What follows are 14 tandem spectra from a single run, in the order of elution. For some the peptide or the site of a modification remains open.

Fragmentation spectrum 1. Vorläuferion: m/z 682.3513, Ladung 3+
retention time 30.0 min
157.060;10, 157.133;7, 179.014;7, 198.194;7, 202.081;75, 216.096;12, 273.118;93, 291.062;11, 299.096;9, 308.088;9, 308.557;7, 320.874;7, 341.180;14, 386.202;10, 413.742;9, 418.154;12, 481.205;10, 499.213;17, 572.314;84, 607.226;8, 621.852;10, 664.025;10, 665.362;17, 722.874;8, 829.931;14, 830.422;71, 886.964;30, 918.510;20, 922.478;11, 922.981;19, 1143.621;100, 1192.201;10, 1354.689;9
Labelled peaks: 918.510 -> y8; 1143.621 -> y11; 572.314 -> y11^2+; 621.852 -> y12^2+; 665.362 -> y13^2+; 722.874 -> y14^2+; 830.422 -> y16^2+; 886.964 -> y17^2+; 922.478 -> y18^2+; 202.081 -> b2; 273.118 -> b3; 386.202 -> b4; 216.096 -> int TN; 341.180 -> int SVPG; 418.154 -> int TNN[Deamidated]S; 922.981 -> y18^2+ M+1
Sequence: SNAITNN[Deamidated]SVPGAPNRVSFAK, 80% / SNAITN[Deamidated]NSVPGAPNRVSFAK, 10%
Positional isomers that this scan does not fully resolve.
Source protein: DNA-directed RNA polymerase subunit beta (rpoB, P60281); Species: Mycolicibacterium smegmatis

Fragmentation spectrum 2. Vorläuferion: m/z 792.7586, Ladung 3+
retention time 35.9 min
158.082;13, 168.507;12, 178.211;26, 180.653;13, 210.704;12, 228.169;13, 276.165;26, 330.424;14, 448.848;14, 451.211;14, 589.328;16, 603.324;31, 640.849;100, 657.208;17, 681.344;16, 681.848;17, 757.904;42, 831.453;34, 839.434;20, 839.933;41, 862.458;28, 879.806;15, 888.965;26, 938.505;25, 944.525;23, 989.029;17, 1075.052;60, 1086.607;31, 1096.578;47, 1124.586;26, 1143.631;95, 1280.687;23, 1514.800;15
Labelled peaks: 276.165 -> y2; 589.328 -> y5; 831.453 -> y7; 944.525 -> y8; 1086.607 -> y10; 1143.631 -> y11; 1280.687 -> y12; 640.849 -> y12^2+; 1514.800 -> y14; 757.904 -> y14^2+; 839.434 -> y15^2+; 888.965 -> y16^2+; 938.505 -> y17^2+; 989.029 -> y18^2+; 1075.052 -> y20^2+; 1124.586 -> y21^2+; 228.169 -> b2; 862.458 -> b8; 1096.578 -> b10; 681.344 -> b13^2+; 681.848 -> b13^2+ M+1
Sequence: KVGDTVVYPHHGAALIEAIETR, 99%
Mods: none; Chemical formula: C106H170N30O32; Source protein: RNA polymerase-binding transcription factor CarD (carD, A0R561); Species: Mycolicibacterium smegmatis

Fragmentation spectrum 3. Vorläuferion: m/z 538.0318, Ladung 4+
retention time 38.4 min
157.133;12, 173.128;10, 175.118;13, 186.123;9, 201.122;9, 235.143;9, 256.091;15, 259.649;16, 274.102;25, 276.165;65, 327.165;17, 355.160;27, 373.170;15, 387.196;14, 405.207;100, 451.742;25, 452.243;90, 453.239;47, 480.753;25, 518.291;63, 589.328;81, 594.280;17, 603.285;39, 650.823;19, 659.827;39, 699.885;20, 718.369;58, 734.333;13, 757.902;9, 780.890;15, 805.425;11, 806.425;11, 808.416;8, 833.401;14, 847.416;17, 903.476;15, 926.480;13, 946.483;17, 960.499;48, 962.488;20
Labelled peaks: 175.118 -> y1; 276.165 -> y2; 405.207 -> y3; 518.291 -> y4; 259.649 -> y4^2+; 589.328 -> y5; 718.369 -> y6; 757.902 -> y14^2+; 274.102 -> b3; 373.170 -> b4; 603.285 -> b12^2+; 659.827 -> b13^2+; 780.890 -> b15^2+; 387.196 -> y3-18; 256.091 -> b3-18; 355.160 -> b4-18; 594.280 -> b12-18^2+; 650.823 -> b13-18^2+; 173.128 -> int TV-28; 201.122 -> int TV
Sequence: GDTVVYPHHGAALIEAIETR, 99%
Mods: none; Chemical formula: C95H149N27O30; Source protein: RNA polymerase-binding transcription factor CarD (carD, A0R561); Species: Mycolicibacterium smegmatis

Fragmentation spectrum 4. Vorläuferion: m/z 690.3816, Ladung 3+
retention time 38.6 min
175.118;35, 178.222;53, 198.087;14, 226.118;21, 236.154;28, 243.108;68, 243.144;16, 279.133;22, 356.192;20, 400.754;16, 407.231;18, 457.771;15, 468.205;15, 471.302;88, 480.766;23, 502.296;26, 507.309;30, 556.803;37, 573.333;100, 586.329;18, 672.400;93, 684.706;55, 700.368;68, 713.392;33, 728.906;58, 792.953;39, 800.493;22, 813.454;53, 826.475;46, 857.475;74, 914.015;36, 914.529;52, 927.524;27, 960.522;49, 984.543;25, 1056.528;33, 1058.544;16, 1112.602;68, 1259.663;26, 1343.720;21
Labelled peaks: 175.118 -> y1; 502.296 -> y4; 573.333 -> y5; 672.400 -> y6; 800.493 -> y7; 400.754 -> y7^2+; 914.529 -> y8; 457.771 -> y8^2+; 507.309 -> y9^2+; 1343.720 -> y13; 728.906 -> y14^2+; 792.953 -> y15^2+; 857.475 -> y16^2+; 914.015 -> y17^2+; 243.108 -> b2; 356.192 -> b3; 1056.528 -> b10; 468.205 -> b4-17; 684.706 -> p-17^3+; 243.144 -> int NK
Sequence: [Carbamidomethyl]-ANLEKLASGDVNKVAEVVR, 60%

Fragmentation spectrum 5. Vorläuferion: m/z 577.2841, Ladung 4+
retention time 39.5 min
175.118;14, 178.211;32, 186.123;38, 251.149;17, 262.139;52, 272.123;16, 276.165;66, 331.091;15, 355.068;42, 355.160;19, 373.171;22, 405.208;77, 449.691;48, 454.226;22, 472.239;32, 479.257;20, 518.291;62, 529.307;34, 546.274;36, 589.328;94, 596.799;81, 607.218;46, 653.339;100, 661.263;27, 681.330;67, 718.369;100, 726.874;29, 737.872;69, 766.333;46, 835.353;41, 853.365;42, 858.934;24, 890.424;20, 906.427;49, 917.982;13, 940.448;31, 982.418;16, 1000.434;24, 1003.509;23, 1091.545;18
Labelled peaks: 529.307 -> y4; 906.427 -> y7; 1091.545 -> y9; 546.274 -> y9^2+; 596.799 -> y10^2+; 653.339 -> y11^2+; 726.874 -> y12^2+; 251.149 -> b2; 479.257 -> b4; 766.333 -> b7; 853.365 -> b8; 1000.434 -> b9; 835.353 -> b8-18; 982.418 -> b9-18; 186.123 -> int GK
Sequence: HLLDGDDSFLTGKFDDERPK with an M+1 precursor, 90%
Mods: none; Chemical formula: C101H153N27O35; Source protein: Sec-independent protein translocase protein TatB (tatB, A0R2D1); Species: Mycolicibacterium smegmatis

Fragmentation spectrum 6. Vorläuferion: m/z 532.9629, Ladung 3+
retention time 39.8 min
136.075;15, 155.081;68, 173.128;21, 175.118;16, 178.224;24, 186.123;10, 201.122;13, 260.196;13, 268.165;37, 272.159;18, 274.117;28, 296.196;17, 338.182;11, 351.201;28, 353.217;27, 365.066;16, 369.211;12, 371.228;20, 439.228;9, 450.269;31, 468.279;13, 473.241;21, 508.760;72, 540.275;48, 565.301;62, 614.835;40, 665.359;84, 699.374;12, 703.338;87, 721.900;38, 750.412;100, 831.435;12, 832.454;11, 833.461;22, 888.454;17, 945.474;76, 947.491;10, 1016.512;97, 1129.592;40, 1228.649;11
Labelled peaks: 175.118 -> y1; 338.182 -> y2; 439.228 -> y3; 540.275 -> y4; 703.338 -> y5; 831.435 -> y6; 888.454 -> y7; 945.474 -> y8; 473.241 -> y8^2+; 1016.512 -> y9; 508.760 -> y9^2+; 1129.592 -> y10; 565.301 -> y10^2+; 614.835 -> y11^2+; 665.359 -> y12^2+; 721.900 -> y13^2+; 750.412 -> y14^2+; 155.081 -> b2; 268.165 -> b3; 369.211 -> b4; 468.279 -> b5; 351.201 -> b4-18; 450.269 -> b5-18; 173.128 -> int TV-28; 186.123 -> int GK; 201.122 -> int TV; 272.159 -> int GLT; 371.228 -> int GLTV; 136.075 -> Y immonium
Sequence: PGLTVIAGGKYTTYR, 99%
Mods: none; Chemical formula: C73H117N19O21

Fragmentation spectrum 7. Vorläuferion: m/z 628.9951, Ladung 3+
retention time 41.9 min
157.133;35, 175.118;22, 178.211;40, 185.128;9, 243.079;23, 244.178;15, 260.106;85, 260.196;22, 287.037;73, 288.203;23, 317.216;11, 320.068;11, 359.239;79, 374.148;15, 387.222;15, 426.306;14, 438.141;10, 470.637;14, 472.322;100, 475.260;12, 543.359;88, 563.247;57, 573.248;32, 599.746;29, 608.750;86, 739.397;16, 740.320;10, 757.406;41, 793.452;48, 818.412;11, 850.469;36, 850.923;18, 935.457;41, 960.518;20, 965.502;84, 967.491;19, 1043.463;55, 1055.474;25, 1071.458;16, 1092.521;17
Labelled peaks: 175.118 -> y1; 288.203 -> y2; 359.239 -> y3; 472.322 -> y4; 543.359 -> y5; 793.452 -> y7; 850.469 -> y8; 965.502 -> y9; 850.923 -> y15^2+; 185.128 -> b2; 426.306 -> b4; 757.406 -> b7; 1092.521 -> b10; 739.397 -> b7-18; 157.133 -> a2
Sequence: ALKIDSEYN[Deamidated]GYSAIAIR, 99%
Mods: deamidation on N9; Chemical formula: C84H133N21O28; Source protein: Geranylgeranyl reductase (MSMEI_0998, I7G7T9); Species: Mycolicibacterium smegmatis

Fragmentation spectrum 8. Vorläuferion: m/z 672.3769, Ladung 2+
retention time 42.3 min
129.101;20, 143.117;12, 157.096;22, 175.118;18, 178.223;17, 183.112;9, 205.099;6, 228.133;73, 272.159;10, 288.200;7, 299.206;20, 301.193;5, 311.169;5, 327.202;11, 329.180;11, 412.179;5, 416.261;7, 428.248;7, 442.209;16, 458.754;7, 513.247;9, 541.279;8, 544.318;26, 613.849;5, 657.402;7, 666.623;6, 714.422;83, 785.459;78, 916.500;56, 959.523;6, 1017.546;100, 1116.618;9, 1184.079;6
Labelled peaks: 175.118 -> y1; 288.200 -> y2; 416.261 -> y3; 544.318 -> y4; 657.402 -> y5; 714.422 -> y6; 785.459 -> y7; 916.500 -> y8; 458.754 -> y8^2+; 1017.546 -> y9; 1116.618 -> y10; 157.096 -> b2; 228.133 -> b3; 327.202 -> b4; 428.248 -> b5; 541.279 -> b6-18; 129.101 -> a2; 299.206 -> a4; 272.159 -> int AVT
Sequence: GVAVTMAGIQQLR, 99%
Mods: none; Chemical formula: C57H102N18O17S

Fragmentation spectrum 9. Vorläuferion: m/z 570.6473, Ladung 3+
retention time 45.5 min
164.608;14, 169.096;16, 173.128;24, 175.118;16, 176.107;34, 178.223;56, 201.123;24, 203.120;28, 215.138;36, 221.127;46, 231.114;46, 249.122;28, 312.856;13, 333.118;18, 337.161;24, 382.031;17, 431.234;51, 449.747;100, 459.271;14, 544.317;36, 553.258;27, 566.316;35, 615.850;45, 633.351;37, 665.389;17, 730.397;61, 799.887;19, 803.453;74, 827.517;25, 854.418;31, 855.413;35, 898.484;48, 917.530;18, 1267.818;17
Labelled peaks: 175.118 -> y1; 633.351 -> y5; 803.453 -> y7; 566.316 -> y10^2+; 615.850 -> y11^2+; 665.389 -> y12^2+; 249.122 -> b2; 231.114 -> b2-18; 221.127 -> a2; 431.234 -> int TMVV
Sequence: FTMVVTNIGLVAC[Carbamidomethyl]KR with an M+1 precursor, 99%
Mods: carbamidomethylation on C13; Chemical formula: C75H129N21O20S2

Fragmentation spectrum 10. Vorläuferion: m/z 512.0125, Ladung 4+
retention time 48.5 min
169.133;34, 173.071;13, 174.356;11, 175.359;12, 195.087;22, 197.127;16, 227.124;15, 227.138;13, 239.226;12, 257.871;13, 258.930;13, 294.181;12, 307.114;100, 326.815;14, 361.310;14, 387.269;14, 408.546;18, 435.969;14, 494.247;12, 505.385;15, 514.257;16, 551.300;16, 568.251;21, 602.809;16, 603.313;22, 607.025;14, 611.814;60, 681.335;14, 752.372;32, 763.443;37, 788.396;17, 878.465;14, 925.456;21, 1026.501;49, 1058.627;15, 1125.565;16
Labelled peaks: 294.181 -> y2; 788.396 -> y5; 925.456 -> y6; 1026.501 -> y7; 1125.565 -> y8; 611.814 -> y9^2+; 568.251 -> b5; 681.335 -> b6; 752.372 -> b7; 602.809 -> y9-18^2+; 603.313 -> y9-18^2+ M+1
Sequence: MGHIELAAPVTHIW[Dioxidation]YFK, 85%
Mods: dioxidation on W14; Chemical formula: C97H141N23O24S; Source protein: DNA-directed RNA polymerase subunit beta' (rpoC, A0QS66); Species: Mycolicibacterium smegmatis

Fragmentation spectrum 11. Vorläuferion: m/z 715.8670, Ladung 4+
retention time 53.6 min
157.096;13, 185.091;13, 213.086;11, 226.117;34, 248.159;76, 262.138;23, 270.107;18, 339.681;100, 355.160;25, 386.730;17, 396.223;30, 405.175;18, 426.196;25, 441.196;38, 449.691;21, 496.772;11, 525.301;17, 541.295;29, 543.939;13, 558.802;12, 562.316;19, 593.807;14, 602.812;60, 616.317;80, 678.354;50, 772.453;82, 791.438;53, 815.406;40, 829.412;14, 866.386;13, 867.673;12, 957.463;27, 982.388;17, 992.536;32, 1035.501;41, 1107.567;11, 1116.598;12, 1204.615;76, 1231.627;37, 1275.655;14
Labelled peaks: 248.159 -> y2; 562.316 -> y5; 772.453 -> y7; 386.730 -> y7^2+; 992.536 -> y9; 496.772 -> y9^2+; 1107.567 -> y10; 1204.615 -> y11; 602.812 -> y11^2+; 1275.655 -> y12; 815.406 -> y15^2+; 543.939 -> y15^3+; 1035.501 -> y19^2+; 185.091 -> b2; 541.295 -> b6; 678.354 -> b7; 339.681 -> b7^2+; 791.438 -> b8; 396.223 -> b8^2+; 1116.598 -> b11; 558.802 -> b11^2+; 1231.627 -> b12; 616.317 -> b12^2+; 593.807 -> y11-18^2+; 157.096 -> a2; 213.086 -> int DP; 226.117 -> int PQ; 270.107 -> int PDG; 355.160 -> int PQE; 426.196 -> int PQEA; 441.196 -> int PLDD; 525.301 -> int PIKAD
Sequence: PSATALHLPLDDPQEAPDGYPIKADTK, 99%
Mods: none; Chemical formula: C127H198N32O43; Source protein: LGFP repeat protein (MSMEG_2739, A0QVY4); Species: Mycolicibacterium smegmatis

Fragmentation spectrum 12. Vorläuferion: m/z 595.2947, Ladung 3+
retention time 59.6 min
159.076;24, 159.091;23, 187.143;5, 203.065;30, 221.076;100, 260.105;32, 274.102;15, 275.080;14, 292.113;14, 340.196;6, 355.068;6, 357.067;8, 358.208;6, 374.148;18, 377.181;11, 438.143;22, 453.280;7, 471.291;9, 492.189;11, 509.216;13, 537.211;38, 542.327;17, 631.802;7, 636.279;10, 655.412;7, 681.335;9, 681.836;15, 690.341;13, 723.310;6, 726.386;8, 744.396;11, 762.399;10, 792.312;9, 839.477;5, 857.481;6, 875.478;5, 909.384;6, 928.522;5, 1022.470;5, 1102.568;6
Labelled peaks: 221.076 -> y2; 292.113 -> y3; 762.399 -> y7; 875.478 -> y8; 260.105 -> b2; 374.148 -> b3; 537.211 -> b4; 636.279 -> b5; 723.310 -> b6; 909.384 -> b7; 1022.470 -> b8; 690.341 -> b11^2+; 203.065 -> y2-18; 274.102 -> y3-18; 681.335 -> b11-18^2+; 509.216 -> a4; 159.076 -> int AS; 275.080 -> int C[Carbamidomethyl]N; 340.196 -> int KQT-18; 358.208 -> int KQT; 377.181 -> int NYV; 438.143 -> int C[Carbamidomethyl]NY; 471.291 -> int IKQT; 159.091 -> W immonium
Sequence: VC[Carbamidomethyl]NYVSWIKQTIASN[Deamidated], 98%
Mods: carbamidomethylation on C2 and deamidation on N15; Chemical formula: C79H122N20O25S; Source protein: Serine protease 1 (PRSS1, P00760); Species: Bos taurus

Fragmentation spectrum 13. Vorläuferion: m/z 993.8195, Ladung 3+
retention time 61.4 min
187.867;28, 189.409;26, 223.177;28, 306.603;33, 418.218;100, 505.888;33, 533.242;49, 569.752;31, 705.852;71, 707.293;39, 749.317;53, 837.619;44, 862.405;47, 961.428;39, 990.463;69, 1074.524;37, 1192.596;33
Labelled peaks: 418.218 -> y3; 533.242 -> y4; 749.317 -> y6; 862.405 -> y7; 990.463 -> y8; 961.428 -> b10; 1074.524 -> b11
Sequence: ATGDVFNQAGLVATTASATNVQLSEN[Deamidated]GWR, 90%
Mods: deamidation on N26; Chemical formula: C127H199N37O46

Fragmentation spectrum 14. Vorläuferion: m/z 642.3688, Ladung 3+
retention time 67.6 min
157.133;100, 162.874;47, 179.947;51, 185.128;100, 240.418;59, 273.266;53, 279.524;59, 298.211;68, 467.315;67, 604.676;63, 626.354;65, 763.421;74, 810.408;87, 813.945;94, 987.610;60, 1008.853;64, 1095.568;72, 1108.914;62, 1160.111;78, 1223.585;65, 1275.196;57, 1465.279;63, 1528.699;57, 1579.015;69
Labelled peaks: 810.408 -> y7; 1095.568 -> y10; 763.421 -> y14^2+; 813.945 -> y15^2+; 185.128 -> b2; 298.211 -> b3; 157.133 -> a2
Sequence: ALLTGFLLATLAGDKTYR with an M+1 precursor, 90%
Mods: none; Chemical formula: C89H146N22O25; Source protein: Alpha/beta hydrolase family protein (MSMEI_1530, I7FGM4); Species: Mycolicibacterium smegmatis

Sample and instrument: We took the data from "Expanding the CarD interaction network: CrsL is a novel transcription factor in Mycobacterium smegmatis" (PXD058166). The sample comes from Mycolicibacterium smegmatis. Recorded for this sample: material: cells; genotype: CarD-FLAG; treatment: anhydrotetracycline induction; dose: 1 ng/mL anhydrotetracycline; time: stationary phase (24 h); medium: Middlebrook 7H9 with 0.2% glycerol and 0.05% Tween 80; extract: anti-FLAG immunoprecipitation eluate. Digestion of the proteins employed trypsin. Acquired on Orbitrap Fusion Lumos with HCD.